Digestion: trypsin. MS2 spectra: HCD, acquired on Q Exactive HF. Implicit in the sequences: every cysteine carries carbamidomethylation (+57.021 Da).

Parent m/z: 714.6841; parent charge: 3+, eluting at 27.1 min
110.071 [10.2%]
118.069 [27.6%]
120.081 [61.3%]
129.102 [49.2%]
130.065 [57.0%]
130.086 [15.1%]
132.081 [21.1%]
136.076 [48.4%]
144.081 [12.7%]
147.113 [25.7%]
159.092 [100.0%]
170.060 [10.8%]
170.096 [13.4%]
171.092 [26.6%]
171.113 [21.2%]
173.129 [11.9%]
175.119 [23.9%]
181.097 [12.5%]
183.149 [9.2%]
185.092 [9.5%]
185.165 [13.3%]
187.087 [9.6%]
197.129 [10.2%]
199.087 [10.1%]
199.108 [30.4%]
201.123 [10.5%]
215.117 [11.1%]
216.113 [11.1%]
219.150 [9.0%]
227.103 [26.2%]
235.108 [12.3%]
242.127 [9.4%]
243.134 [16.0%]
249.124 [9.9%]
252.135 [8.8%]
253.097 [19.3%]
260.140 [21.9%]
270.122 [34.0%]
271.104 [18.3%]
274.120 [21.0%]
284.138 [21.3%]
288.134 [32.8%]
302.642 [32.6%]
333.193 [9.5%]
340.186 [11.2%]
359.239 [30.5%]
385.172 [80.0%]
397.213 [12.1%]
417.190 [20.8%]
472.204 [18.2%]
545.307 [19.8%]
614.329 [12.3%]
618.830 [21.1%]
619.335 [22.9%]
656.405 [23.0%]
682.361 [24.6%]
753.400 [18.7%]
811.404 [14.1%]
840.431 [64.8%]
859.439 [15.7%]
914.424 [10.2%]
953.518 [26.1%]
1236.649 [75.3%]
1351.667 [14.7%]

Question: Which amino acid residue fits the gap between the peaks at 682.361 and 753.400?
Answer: Gap 71.039: alanine (A), residue mass 71.037.

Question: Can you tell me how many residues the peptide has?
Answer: Residues: 19.

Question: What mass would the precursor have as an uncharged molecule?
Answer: Mass (neutral) 2141.030 Da, computed as (m/z − 1.00728) × 3.

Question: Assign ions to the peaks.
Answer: 175.119 y1; 359.239 y3; 545.307 y5; 682.361 y6; 753.400 y7; 840.431 y8; 953.518 y9; 1236.649 y11; 618.830 y11 2+; 1351.667 y12; 288.134 b2; 270.122 b2-H2O; 417.190 b3-H2O; 260.140 a2; 385.172 int. PTAD; 110.071 immonium H; 120.081 immonium F; 159.092 immonium W; 619.335 y11 2+ M+1

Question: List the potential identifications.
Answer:
1. WTFSPTADPWISAHADLAR: 99%

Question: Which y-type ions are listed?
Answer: y1, y3, y5, y6, y7, y8, y9, y11 and y12.

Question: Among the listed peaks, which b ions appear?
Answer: b2.

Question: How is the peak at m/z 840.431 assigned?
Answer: What appears at m/z 840.431 is y8, namely the last 8 residues (SAHADLAR), charge 1+.

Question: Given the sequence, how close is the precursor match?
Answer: Taking 714.6850 as the calculated m/z, the error equals -1.2 ppm.